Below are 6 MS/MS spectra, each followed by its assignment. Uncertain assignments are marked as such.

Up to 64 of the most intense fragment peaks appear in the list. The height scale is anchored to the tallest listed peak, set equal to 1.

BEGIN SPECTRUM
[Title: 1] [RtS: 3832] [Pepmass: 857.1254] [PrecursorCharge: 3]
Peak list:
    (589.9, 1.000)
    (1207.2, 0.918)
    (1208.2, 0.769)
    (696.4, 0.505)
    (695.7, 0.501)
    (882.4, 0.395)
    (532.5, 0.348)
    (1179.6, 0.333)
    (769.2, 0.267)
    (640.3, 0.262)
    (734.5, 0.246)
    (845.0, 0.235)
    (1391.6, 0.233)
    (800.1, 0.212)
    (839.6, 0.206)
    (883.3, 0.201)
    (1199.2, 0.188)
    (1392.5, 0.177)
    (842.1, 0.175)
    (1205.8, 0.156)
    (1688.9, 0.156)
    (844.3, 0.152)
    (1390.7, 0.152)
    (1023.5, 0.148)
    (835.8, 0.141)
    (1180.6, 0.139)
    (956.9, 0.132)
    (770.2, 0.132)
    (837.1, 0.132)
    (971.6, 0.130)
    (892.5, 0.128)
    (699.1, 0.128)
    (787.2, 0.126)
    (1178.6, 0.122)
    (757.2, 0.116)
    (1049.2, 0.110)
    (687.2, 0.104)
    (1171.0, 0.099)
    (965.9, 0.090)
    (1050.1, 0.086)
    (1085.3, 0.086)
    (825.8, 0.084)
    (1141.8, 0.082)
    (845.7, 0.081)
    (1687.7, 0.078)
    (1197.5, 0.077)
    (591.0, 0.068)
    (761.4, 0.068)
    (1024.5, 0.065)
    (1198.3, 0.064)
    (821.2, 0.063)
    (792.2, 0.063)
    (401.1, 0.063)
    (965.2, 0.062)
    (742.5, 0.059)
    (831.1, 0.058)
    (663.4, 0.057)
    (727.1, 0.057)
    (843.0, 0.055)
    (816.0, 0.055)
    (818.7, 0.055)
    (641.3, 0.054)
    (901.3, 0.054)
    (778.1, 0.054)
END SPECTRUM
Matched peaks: 589.9 -> y7 2+ or b8 2+ | 696.4 -> b10 2+ | 695.7 -> y9 2+ | 882.4 -> b5 | 532.5 -> y6 2+ | 1179.6 -> b8 | 769.2 -> b4 | 640.3 -> b3 | 1391.6 -> b10 | 883.3 -> b5 isotope | 1392.5 -> b10 isotope | 844.3 -> y12 2+ | 1390.7 -> y9 | 1023.5 -> y15 2+ | 1180.6 -> b8 isotope | 770.2 -> b4 isotope | 1178.6 -> y7 | 965.9 -> y14 2+ | 1085.3 -> b14 2+ | 1141.8 -> b15 2+ | 641.3 -> b3 isotope
Best match: [TMTpro]-GYDEIPAEPN[Deamidated]DK[TMTpro]TEILR
Certainty: near certain
Other contenders: n/a
Intensity explained: 47%
Protein: Titin (TTN, Q8WZ42)
Precursor neutral mass: 2568.354 Da

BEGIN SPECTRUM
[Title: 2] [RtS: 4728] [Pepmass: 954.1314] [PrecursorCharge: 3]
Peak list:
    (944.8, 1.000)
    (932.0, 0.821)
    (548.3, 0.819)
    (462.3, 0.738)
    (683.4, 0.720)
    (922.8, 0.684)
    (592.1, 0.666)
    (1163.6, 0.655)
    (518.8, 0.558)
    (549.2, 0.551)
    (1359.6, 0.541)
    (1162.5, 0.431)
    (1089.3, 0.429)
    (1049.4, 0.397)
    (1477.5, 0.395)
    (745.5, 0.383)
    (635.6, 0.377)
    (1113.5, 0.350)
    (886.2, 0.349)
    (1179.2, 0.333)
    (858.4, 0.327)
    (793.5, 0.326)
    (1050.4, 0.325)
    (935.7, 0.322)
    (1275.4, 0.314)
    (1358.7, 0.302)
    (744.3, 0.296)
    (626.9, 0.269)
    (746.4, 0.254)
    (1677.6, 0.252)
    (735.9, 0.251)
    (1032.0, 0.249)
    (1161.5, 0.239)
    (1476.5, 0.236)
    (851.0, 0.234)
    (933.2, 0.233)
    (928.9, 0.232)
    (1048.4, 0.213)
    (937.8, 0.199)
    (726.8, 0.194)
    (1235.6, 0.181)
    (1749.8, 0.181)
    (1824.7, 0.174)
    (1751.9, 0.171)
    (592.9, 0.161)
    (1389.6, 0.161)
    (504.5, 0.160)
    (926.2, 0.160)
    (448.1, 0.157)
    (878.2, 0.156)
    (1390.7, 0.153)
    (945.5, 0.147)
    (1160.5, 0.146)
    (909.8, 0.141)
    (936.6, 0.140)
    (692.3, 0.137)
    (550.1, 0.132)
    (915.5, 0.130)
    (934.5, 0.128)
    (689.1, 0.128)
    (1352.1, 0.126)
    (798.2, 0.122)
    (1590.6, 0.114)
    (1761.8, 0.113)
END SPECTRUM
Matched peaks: 462.3 -> b6 2+ | 592.1 -> b3 | 518.8 -> b7 2+ | 1089.3 -> y8 | 1477.5 -> y12 | 635.6 -> b9 2+ | 1113.5 -> b17 2+ | 886.2 -> b14 2+ | 1179.2 -> b18 2+ | 793.5 -> b12 2+ | 1275.4 -> y10 | 1677.6 -> y14 | 735.9 -> b11 2+ | 1032.0 -> b16 2+ | 1161.5 -> y20-H2O 2+ | 851.0 -> b13 2+ | 726.8 -> b11-H2O 2+ | 1235.6 -> b19 2+ | 1824.7 -> y15 | 592.9 -> b3 isotope | 926.2 -> y7 | 1160.5 -> y9 | 692.3 -> b10 2+ or y17 3+ | 689.1 -> b4 | 798.2 -> y6 | 1590.6 -> y13
Best match: [TMTpro]-SEAPPHIFSISDN[Deamidated]AYQYMLTDR
Certainty: near certain
Other contenders: n/a
Intensity explained: 38%
Precursor neutral mass: 2859.372 Da

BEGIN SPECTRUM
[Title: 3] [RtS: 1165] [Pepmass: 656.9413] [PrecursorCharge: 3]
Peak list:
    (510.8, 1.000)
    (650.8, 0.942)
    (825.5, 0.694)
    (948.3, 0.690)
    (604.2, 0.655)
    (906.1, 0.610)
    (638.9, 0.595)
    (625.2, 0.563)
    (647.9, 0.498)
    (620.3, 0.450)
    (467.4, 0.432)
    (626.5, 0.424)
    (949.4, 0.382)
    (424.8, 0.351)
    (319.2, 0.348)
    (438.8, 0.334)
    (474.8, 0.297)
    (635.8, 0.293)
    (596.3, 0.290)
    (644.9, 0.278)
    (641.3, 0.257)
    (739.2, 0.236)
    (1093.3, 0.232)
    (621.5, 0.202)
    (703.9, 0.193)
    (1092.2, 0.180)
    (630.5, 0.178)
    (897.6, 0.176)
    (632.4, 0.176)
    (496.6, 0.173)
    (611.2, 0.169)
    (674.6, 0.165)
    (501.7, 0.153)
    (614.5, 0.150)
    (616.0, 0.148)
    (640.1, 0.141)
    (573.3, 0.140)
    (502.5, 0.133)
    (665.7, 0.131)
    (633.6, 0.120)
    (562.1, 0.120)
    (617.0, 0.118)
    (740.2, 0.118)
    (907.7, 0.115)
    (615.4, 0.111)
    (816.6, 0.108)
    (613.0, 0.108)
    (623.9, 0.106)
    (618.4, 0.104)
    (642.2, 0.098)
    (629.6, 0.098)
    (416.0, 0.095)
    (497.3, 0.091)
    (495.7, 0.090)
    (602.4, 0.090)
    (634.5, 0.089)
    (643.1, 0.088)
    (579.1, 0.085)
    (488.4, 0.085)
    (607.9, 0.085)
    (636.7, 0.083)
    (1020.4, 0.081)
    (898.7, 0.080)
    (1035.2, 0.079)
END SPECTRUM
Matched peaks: 510.8 -> b6 2+ | 650.8 -> prec-H2O 3+ | 825.5 -> b11 2+ | 948.3 -> y8 | 467.4 -> b5 2+ | 949.4 -> y8 isotope | 319.2 -> y3 | 438.8 -> b4 2+ | 474.8 -> y8 2+ | 739.2 -> b3 | 703.9 -> b9 2+ | 1092.2 -> y10 | 897.6 -> b13 2+ | 562.1 -> y5 | 740.2 -> b3 isotope | 579.1 -> b2 | 1020.4 -> b6 | 1035.2 -> y9
Best match: [TMTpro]-C[Carbamidomethyl]NC[Carbamidomethyl]HGSPC[Carbamidomethyl]EQDSGR as its M+1 isotope
Certainty: near certain
Other contenders: n/a
Intensity explained: 40%
Protein: Scavenger receptor class F member 1 (SCARF1, Q14162)
Precursor neutral mass: 1967.802 Da (M+1 peak)

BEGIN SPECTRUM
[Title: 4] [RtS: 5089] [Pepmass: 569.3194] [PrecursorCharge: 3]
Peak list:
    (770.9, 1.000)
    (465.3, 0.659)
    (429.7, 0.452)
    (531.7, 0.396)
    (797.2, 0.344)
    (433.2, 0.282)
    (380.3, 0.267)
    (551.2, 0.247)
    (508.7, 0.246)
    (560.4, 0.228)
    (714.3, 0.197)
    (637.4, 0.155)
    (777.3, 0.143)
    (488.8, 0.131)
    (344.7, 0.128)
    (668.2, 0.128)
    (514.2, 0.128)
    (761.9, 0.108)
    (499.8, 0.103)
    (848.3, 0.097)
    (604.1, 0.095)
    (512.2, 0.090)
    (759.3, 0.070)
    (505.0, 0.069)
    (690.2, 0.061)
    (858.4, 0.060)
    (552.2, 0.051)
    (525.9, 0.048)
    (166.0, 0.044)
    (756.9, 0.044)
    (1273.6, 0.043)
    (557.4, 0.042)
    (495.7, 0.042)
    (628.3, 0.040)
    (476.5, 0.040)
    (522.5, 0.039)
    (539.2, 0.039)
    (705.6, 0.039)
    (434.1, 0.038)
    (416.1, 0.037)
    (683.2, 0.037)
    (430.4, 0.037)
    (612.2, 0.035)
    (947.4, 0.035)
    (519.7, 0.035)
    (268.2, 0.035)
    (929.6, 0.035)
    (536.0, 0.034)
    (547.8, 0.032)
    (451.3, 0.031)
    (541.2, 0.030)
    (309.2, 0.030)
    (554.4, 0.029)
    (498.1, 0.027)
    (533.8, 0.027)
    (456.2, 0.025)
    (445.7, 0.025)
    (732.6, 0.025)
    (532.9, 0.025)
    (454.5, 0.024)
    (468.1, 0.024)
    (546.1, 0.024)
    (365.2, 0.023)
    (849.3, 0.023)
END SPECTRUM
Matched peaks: 770.9 -> b13 2+ | 465.3 -> b7 2+ | 429.7 -> b6 2+ | 433.2 -> y4 | 380.3 -> b5 2+ or y7-H2O 2+ | 508.7 -> b8 2+ | 714.3 -> b12 2+ | 637.4 -> b10 2+ | 777.3 -> y7 | 344.7 -> b4 2+ | 761.9 -> b13-H2O 2+ | 499.8 -> b8-H2O 2+ | 848.3 -> y8 | 690.2 -> y6 | 858.4 -> b6 | 166.0 -> y1 | 1273.6 -> b10 | 628.3 -> b10-H2O 2+ | 434.1 -> y4 isotope | 947.4 -> y9 | 929.6 -> b7 | 456.2 -> b7-H2O 2+ | 849.3 -> y8 isotope
Best match: [TMTpro]-ALQAAVASEQPGLF
Certainty: very likely
Other contenders: n/a
Intensity explained: 59%
Protein: Titin (TTN, Q8WZ42)
Precursor neutral mass: 1704.936 Da

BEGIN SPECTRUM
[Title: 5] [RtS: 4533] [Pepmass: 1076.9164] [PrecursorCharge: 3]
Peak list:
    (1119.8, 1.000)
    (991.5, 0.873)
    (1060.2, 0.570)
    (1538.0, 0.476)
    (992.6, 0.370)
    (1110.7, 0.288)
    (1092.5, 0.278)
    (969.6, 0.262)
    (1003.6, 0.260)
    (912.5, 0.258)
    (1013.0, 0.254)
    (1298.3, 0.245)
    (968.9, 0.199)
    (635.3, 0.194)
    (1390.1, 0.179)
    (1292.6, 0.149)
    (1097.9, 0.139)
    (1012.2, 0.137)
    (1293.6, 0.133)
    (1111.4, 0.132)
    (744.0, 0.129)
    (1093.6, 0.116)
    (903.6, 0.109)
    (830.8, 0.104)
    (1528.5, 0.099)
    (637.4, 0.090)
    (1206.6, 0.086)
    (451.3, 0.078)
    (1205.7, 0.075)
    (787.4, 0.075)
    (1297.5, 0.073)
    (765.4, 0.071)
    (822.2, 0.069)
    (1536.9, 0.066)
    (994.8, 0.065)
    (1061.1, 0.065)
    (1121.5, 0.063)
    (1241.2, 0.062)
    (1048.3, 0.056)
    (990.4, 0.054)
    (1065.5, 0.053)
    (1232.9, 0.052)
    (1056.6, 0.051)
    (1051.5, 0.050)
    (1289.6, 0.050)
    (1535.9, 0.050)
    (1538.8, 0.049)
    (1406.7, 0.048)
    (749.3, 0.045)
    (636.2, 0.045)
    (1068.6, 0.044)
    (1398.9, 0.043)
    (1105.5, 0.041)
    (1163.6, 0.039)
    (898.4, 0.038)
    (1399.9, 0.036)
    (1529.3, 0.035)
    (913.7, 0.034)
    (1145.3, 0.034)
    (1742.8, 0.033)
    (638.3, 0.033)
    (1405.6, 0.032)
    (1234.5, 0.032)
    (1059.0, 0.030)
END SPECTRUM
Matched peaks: 1119.8 -> b15 2+ | 991.5 -> y5 | 1060.2 -> b14-H2O 2+ | 992.6 -> y5 isotope | 1110.7 -> b15-H2O 2+ | 1092.5 -> y6 | 1003.6 -> b13-H2O 2+ | 912.5 -> b11 2+ | 968.9 -> b12 2+ | 635.3 -> b3 | 1292.6 -> y8 | 1012.2 -> b13 2+ | 1293.6 -> y8 isotope | 744.0 -> b8 2+ | 1093.6 -> y6 isotope | 903.6 -> b11-H2O 2+ | 830.8 -> b10 2+ | 637.4 -> y2 | 451.3 -> y1 | 1205.7 -> y7 | 787.4 -> b9 2+ | 1297.5 -> y17 2+ | 765.4 -> y3 | 1232.9 -> b17 2+ | 749.3 -> b4 | 636.2 -> b3 isotope | 1163.6 -> b5-H2O | 1742.8 -> y12 | 638.3 -> y2 isotope | 1405.6 -> y9
Best match: [TMTpro]-QSN[Deamidated]NK[TMTpro]YAASSYLSLTPEQWK[TMTpro]
Certainty: likely
Other contenders: [TMTpro]-QSNN[Deamidated]K[TMTpro]YAASSYLSLTPEQWK[TMTpro] (long shot); [TMTpro]-Q[Deamidated]SNNK[TMTpro]YAASSYLSLTPEQWK[TMTpro] (long shot)
Precursor neutral mass: 3227.727 Da

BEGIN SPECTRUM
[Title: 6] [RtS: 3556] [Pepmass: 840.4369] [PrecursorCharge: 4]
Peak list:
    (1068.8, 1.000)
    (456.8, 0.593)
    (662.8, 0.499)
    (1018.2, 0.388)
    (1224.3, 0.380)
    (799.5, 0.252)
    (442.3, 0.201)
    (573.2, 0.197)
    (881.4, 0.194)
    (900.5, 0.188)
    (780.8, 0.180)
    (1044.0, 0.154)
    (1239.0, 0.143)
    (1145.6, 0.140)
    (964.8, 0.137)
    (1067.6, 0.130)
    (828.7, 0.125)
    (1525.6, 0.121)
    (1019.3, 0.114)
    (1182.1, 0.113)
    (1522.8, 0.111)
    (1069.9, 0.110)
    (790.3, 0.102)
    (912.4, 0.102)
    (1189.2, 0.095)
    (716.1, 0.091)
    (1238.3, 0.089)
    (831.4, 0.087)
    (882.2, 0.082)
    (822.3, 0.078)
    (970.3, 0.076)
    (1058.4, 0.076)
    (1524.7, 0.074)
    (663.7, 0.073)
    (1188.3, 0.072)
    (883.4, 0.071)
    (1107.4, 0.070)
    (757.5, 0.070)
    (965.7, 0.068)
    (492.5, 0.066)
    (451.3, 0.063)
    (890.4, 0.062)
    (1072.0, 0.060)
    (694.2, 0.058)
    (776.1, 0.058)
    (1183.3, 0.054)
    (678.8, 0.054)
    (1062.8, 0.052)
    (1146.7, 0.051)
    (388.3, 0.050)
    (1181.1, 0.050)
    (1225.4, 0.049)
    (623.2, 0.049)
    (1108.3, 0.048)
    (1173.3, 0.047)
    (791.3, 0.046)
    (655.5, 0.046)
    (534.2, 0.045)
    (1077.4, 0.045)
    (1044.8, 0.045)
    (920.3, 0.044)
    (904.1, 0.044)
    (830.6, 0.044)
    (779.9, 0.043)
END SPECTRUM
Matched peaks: 456.8 -> b6 2+ | 662.8 -> b10 2+ | 1018.2 -> y12 2+ | 1224.3 -> y16 2+ | 799.5 -> b13 2+ | 442.3 -> y2 2+ | 881.4 -> y9 2+ or y18-H2O 3+ | 900.5 -> b15 2+ | 780.8 -> y7 2+ | 1239.0 -> b20 2+ | 1145.6 -> y4 | 964.8 -> b16 2+ or b21-NH3 3+ | 790.3 -> b13-H2O 2+ | 912.4 -> b6 | 716.1 -> y6 2+ | 492.5 -> b7 2+ | 451.3 -> y1 | 1146.7 -> y4 isotope | 1181.1 -> b19 2+
Best match: [TMTpro]-ARPAPDAPEDTGDSDEWVFDK[TMTpro]K[TMTpro]
Certainty: near certain
Other contenders: n/a
Intensity explained: 47%
Protein: Myosin-binding protein C, cardiac-type (MYBPC3, Q14896)
Precursor neutral mass: 3357.718 Da

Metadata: This sample is of Homo sapiens origin. The proteins were cleaved with trypsin. Tandem mass spectra were obtained on Orbitrap Fusion Lumos by means of CID fragmentation. Fragment masses are of low resolution, good to about 0.5 m/z.